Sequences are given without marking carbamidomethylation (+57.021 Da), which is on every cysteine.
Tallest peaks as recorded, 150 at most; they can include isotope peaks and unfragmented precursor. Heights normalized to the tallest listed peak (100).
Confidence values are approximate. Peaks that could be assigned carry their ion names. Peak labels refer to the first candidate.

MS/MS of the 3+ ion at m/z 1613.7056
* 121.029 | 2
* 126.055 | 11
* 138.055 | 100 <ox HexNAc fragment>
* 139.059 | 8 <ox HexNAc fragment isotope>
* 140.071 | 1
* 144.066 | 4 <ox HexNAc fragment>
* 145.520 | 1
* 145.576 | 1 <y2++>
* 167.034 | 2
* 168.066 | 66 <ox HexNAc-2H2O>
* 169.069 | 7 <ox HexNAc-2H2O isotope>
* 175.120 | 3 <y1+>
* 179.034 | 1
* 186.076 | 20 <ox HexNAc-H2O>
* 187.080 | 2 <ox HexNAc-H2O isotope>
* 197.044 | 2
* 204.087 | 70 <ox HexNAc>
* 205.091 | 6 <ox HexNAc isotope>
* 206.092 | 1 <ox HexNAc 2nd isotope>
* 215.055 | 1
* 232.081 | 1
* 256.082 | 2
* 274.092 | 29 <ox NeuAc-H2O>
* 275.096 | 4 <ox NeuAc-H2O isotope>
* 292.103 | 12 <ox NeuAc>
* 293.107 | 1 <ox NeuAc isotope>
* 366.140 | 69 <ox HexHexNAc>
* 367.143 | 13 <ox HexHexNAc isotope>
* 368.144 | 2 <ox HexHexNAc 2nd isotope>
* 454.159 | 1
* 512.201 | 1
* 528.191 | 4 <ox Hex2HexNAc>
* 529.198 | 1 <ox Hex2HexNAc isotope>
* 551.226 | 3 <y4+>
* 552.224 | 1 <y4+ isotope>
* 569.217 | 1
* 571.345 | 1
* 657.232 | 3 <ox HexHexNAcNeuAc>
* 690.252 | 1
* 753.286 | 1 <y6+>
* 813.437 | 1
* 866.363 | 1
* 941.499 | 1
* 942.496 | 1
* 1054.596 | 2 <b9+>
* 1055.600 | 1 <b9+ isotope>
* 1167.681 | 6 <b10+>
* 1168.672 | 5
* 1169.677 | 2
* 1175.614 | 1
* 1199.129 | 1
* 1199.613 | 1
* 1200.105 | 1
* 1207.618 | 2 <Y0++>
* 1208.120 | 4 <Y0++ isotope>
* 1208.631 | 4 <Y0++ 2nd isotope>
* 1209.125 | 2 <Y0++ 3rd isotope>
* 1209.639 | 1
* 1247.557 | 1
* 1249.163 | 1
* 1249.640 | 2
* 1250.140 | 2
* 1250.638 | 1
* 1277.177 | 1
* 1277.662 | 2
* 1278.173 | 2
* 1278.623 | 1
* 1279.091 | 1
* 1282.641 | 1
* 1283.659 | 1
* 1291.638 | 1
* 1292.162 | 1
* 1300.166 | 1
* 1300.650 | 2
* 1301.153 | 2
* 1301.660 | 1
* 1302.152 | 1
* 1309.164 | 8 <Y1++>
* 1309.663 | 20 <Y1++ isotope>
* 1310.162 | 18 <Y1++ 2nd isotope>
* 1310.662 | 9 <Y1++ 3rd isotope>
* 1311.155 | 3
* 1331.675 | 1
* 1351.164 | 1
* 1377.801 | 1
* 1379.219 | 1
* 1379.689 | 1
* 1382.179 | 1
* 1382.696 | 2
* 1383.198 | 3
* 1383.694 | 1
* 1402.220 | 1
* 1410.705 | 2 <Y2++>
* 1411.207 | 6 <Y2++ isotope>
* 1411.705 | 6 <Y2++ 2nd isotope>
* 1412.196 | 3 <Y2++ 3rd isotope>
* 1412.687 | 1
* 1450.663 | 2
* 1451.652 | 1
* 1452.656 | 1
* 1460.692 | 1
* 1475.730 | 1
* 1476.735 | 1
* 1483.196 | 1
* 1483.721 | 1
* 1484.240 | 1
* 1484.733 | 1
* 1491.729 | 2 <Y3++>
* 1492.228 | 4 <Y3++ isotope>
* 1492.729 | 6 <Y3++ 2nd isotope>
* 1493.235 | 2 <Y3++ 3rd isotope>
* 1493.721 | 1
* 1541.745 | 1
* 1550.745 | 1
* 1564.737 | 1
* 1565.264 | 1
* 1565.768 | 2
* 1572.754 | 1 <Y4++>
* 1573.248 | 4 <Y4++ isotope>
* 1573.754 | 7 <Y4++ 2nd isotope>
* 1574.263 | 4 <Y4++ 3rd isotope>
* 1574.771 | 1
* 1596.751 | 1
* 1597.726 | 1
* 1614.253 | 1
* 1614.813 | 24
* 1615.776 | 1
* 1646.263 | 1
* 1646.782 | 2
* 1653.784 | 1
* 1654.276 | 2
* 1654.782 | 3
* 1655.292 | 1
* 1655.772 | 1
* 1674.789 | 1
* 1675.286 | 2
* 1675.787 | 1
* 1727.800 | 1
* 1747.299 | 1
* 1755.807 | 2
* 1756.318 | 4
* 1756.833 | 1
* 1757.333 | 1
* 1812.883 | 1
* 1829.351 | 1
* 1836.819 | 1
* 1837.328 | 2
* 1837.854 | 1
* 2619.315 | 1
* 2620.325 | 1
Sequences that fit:
1. KIESINQQLLPLGN(HexNAc5Hex6Fuc1NeuAc1)ISDNM(ox)DR 90%
Modified residues: an N-glycan of composition HexNAc5Hex6Fuc1NeuAc1 on N14 and oxidation on M19
Calculated mass: 4838.0943 Da
Precursor mass error: +0.1 ppm
Share of listed intensity explained: 78%
Bonds covered: 6 of 20
Organism: Homo sapiens
Measured neutral mass: 4838.095 Da
Order taken from the database: K1-L9, P11-I15, S16-D17, N18-M19

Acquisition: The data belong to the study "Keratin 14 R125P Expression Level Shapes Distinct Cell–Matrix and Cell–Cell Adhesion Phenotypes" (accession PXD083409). Origin (species): Homo sapiens. Sample conditions: material: integrin adhesion complexes from keratinocytes; time: 72 h culture; extract: DTBP-crosslinked integrin adhesion complex isolation, in-gel trypsin digestion. Digest: trypsin. The instrument used was Q Exactive HF.